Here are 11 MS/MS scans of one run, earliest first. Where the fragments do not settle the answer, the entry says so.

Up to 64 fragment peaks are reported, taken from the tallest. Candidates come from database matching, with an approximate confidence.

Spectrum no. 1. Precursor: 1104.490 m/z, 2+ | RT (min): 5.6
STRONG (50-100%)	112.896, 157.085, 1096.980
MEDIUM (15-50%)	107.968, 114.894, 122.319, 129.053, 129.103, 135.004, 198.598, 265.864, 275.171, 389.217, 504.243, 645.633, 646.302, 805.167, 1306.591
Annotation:
y2: 275.17
y3: 389.22
b6: 646.30
y1-H2O: 129.10
Assignment: VSTKDDEQSNEDNATANNQK [60%]

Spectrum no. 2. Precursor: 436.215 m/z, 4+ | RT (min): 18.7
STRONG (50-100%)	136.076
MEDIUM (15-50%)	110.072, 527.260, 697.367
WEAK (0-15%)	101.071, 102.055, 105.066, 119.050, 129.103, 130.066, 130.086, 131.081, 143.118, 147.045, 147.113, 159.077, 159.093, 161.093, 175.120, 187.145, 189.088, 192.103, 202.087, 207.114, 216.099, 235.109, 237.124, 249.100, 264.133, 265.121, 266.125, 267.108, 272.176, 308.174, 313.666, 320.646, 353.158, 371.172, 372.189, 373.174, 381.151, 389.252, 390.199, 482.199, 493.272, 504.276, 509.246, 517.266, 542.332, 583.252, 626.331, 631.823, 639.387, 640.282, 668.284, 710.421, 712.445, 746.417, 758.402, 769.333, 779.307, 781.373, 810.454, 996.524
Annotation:
y1: 147.11
y3: 390.20
y4: 527.26
y4++: 264.13
y5: 626.33
y5++: 313.67
y6: 697.37
y7: 810.45
y8: 996.52
y10++: 631.82
b2: 265.12
y1-H2O: 129.10
y1-NH3: 130.09
y3-H2O: 372.19
y3-NH3: 373.17
y4-H2O: 509.25
y13-NH3++: 781.37
a2: 237.12
int(TS-CO): 161.09
int(TS): 189.09
int(SQ): 216.10
int(HE-H2O): 249.10
int(QH): 266.13
int(HE): 267.11
int(AVH): 308.17
int(SQH): 353.16
int(HQD): 381.15
int(SQHE): 482.20
imm. Q: 101.07
imm. E: 102.06
imm. H: 110.07
imm. Y: 136.08
imm. W: 159.09
Assignment: YTSQHEWIAVHQDK [99%]
Molecular formula: C78H112N22O24
Theoretical neutral mass: 1740.8220 Da
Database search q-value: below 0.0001
Protein match: Glycine cleavage system H protein, mitochondrial (GCV3, P39726)

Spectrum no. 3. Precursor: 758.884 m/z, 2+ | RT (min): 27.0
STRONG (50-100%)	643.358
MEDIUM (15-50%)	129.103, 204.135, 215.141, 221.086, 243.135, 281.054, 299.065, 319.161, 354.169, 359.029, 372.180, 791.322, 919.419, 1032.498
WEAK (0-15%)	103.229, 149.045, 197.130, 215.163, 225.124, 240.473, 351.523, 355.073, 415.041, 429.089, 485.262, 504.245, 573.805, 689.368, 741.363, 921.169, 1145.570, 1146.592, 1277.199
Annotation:
y2: 204.14
y3: 319.16
y5: 504.25
y8: 791.32
y9: 919.42
y10: 1032.50
y11: 1145.57
b2: 243.14
b3: 372.18
b4: 485.26
y1-H2O: 129.10
b2-H2O: 225.12
b3-H2O: 354.17
a2: 215.14
Assignment: EIEILKDGDNADGK [99%]
Molecular formula: C63H105N17O26
Theoretical neutral mass: 1515.7417 Da
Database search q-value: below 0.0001
Protein match: Cytochrome c mitochondrial import factor CYC2 (CYC2, P38909)

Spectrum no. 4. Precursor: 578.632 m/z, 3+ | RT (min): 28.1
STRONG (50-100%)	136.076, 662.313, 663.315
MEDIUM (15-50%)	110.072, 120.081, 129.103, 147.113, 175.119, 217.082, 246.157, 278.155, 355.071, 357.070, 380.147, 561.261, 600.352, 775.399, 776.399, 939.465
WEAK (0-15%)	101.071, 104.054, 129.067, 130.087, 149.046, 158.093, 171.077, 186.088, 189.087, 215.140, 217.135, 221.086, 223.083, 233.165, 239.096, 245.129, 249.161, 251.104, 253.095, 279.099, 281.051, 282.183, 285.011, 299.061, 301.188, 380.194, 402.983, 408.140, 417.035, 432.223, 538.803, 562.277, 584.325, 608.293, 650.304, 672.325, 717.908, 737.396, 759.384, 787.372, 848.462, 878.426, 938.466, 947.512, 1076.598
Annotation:
y1: 147.11
y2: 278.16
y7: 848.46
y8: 947.51
b5: 650.30
b6: 787.37
b10++: 608.29
b11++: 672.33
y1-H2O: 129.10
y1-NH3: 130.09
b11-H2O++: 663.32
a2: 233.17
imm. Q: 101.07
imm. M: 104.05
imm. H: 110.07
imm. F: 120.08
Assignment: IFHDHHVTVEQLMK [99%]
Molecular formula: C78H120N22O21S
Theoretical neutral mass: 1732.8719 Da
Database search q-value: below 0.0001
Protein match: Mitochondrial protein import protein ZIM17 (ZIM17, P42844)
Looks chimeric with: TDYLTEADAR (2+, m/z 577.77): y1 175.12, b2 217.08, y2 246.16, b3 380.15, y4 432.22, y5 561.26, y6 662.31, y7 775.40, y8 938.47

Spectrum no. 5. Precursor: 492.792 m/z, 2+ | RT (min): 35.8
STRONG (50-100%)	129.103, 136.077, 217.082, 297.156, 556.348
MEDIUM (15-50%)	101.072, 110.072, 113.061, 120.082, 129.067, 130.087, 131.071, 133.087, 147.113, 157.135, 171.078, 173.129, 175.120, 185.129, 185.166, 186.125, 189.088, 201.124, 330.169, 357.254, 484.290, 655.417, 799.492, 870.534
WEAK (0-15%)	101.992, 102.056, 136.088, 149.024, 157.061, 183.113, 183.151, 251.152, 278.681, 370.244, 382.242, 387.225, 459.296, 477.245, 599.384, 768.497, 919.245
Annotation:
y1: 147.11
y4: 459.30
y5: 556.35
y5++: 278.68
y6: 655.42
y7: 768.50
b2: 217.08
b3: 330.17
y1-H2O: 129.10
y1-NH3: 130.09
y3-H2O: 370.24
a2: 189.09
int(PAQ): 297.16
imm. Q: 101.07
Assignment: TDLVPAQLK [99%]
Molecular formula: C44H77N11O14
Theoretical neutral mass: 983.5651 Da
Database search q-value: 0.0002
Protein match: Glutathione S-transferase omega-like 2 (ECM4, P36156)

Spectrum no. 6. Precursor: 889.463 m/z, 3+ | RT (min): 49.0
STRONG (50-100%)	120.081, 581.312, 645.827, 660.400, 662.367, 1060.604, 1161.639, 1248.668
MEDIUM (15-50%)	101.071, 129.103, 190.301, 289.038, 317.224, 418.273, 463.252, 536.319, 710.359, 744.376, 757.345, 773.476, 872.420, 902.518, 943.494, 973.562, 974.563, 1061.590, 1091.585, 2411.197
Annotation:
y3: 317.22
y4: 418.27
y6: 660.40
y7: 773.48
y8: 902.52
y9: 973.56
y10: 1060.60
y11: 1161.64
y12: 1248.67
b6: 662.37
b9: 943.49
b11++: 581.31
b12++: 645.83
y1-H2O: 129.10
b9-H2O++: 463.25
b14-H2O++: 744.38
imm. Q: 101.07
imm. F: 120.08
y9 iso1: 974.56
Assignment: KPIHADPPSFAEQSTSAEILETGIK [99%]
Molecular formula: C118H188N30O40
Theoretical neutral mass: 2665.3599 Da
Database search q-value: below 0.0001
Protein match: ATP synthase subunit beta, mitochondrial (ATP2, P00830)

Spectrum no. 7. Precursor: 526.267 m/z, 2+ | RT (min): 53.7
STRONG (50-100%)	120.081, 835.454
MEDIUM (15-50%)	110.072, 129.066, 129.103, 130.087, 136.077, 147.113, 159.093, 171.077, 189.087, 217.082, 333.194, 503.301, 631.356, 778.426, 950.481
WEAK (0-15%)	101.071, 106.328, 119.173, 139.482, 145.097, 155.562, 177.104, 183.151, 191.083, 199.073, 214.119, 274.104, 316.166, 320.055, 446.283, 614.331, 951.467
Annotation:
y1: 147.11
y2: 333.19
y3: 446.28
y4: 503.30
y5: 631.36
y6: 778.43
y7: 835.45
y8: 950.48
b2: 217.08
b3: 274.10
y1-H2O: 129.10
y1-NH3: 130.09
y2-NH3: 316.17
y5-NH3: 614.33
b2-H2O: 199.07
a2: 189.09
imm. Q: 101.07
imm. F: 120.08
imm. W: 159.09
Assignment: TDGFQGLWK [99%]
Molecular formula: C49H70N12O14
Theoretical neutral mass: 1050.5134 Da
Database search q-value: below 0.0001
Protein match: Mitochondrial FAD carrier protein FLX1 (FLX1, P40464)

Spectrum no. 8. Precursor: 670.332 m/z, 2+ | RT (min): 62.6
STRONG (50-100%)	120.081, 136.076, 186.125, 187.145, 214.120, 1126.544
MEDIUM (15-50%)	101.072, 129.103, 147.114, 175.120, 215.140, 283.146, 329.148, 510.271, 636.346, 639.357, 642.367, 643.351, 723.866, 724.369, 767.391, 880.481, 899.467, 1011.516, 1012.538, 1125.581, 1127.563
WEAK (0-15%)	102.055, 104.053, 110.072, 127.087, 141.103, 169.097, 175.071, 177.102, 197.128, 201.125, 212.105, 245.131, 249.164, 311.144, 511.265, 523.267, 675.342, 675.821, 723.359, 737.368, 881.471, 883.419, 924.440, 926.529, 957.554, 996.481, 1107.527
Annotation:
y1: 175.12
y4: 523.27
y5: 636.35
y6: 767.39
y7: 880.48
y8: 1011.52
y9: 1126.54
b2: 214.12
b3: 329.15
a2: 186.13
imm. M: 104.05
imm. Y: 136.08
Assignment: NVDMLMLAYNR [99%]
Molecular formula: C57H94N16O17S2
Theoretical neutral mass: 1338.6424 Da
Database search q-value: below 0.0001
Protein match: Putative COX1/OXI3 intron 1 protein (AI1, P03875)

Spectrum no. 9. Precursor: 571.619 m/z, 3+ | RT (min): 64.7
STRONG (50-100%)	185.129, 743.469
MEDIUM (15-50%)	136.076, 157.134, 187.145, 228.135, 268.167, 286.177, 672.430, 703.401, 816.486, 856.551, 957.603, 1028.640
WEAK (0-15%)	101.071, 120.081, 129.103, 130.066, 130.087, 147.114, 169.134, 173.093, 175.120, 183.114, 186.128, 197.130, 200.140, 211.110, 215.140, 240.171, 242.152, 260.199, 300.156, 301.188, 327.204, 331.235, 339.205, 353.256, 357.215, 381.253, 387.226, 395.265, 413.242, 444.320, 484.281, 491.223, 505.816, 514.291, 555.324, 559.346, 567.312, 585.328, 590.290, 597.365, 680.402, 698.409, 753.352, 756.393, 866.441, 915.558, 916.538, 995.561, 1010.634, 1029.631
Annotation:
y1: 175.12
y4: 491.22
y5: 590.29
y6: 753.35
y7: 866.44
b2: 242.15
a1: 101.07
imm. Y: 136.08
Assignment: QIQWYQLYVNSDR [90%]
Molecular formula: C78H113N21O23
Theoretical neutral mass: 1711.8318 Da
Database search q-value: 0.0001
Protein match: L-lactate dehydrogenase (cytochrome) (CYB2, P00175)
Looks chimeric with: IATIALDIALK (2+, m/z 571.36): y1 147.11, b2 185.13, y2 260.20, b3 286.18, y3 331.24, y4 444.32, y5 559.35, y6 672.43, b7 698.41, y7 743.47, y8 856.55, y9 957.60, y10 1028.64

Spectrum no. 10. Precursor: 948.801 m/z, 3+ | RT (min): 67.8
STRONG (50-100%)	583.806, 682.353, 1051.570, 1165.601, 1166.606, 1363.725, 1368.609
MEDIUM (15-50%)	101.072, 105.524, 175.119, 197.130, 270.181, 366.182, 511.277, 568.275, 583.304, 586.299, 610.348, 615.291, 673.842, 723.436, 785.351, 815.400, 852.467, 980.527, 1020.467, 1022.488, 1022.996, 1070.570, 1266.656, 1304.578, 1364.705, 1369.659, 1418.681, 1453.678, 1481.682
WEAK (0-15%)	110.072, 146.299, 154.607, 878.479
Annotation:
y1: 175.12
y4: 511.28
y5: 610.35
y6: 723.44
y7: 852.47
y8: 980.53
y9: 1051.57
y11: 1266.66
y12: 1363.73
y12++: 682.35
b5: 586.30
b11: 1368.61
b12: 1481.68
y12-NH3++: 673.84
b5-H2O: 568.28
a12: 1453.68
imm. Q: 101.07
imm. H: 110.07
Assignment: DNSLRPFM(+15.99)FDELPSQAQELVAQHR [90%]
Molecular formula: C123H190N36O40S
Theoretical neutral mass: 2843.3661 Da
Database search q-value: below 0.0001
Protein match: Small ribosomal subunit protein mS35 (RSM24, Q03976)

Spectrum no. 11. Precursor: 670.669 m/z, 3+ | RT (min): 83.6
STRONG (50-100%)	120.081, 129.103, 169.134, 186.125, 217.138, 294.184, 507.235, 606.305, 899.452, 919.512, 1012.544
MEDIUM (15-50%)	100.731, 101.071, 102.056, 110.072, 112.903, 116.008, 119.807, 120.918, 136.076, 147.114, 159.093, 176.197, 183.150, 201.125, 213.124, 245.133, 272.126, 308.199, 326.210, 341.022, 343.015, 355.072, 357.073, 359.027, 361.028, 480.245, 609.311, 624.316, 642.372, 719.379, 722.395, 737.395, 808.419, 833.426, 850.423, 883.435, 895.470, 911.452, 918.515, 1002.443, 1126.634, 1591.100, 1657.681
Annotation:
y1: 147.11
y2: 294.18
y5: 624.32
y6: 737.40
y8: 895.47
y15++: 883.44
b2: 245.13
b8: 1002.44
y1-H2O: 129.10
a2: 217.14
imm. Q: 101.07
imm. E: 102.06
imm. H: 110.07
imm. F: 120.08
Assignment: IMTFQHDEISAIAQMFK [90%]
Molecular formula: C90H140N22O26S2
Theoretical neutral mass: 2008.9751 Da
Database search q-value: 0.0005
Protein match: Mitochondrial distribution and morphology protein 38 (MDM38, Q08179)

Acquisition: The sample was sourced from Saccharomyces cerevisiae. Percoll-gradient purified mitochondria from YPGlyA-grown cells, guanidine lysis, acetone precipitation, tryptic digestion; Evosep One with Orbitrap Exploris 480, DDA positive mode; searches include phosphoadenosine (HKSTY) and phosphorylation variable modifications. Experimental condition: material: mitochondria; genotype: wild type; method: Orbitrap Exploris 480, DDA positive mode. Protein digestion was performed with trypsin. The experiment used HCD for fragmentation.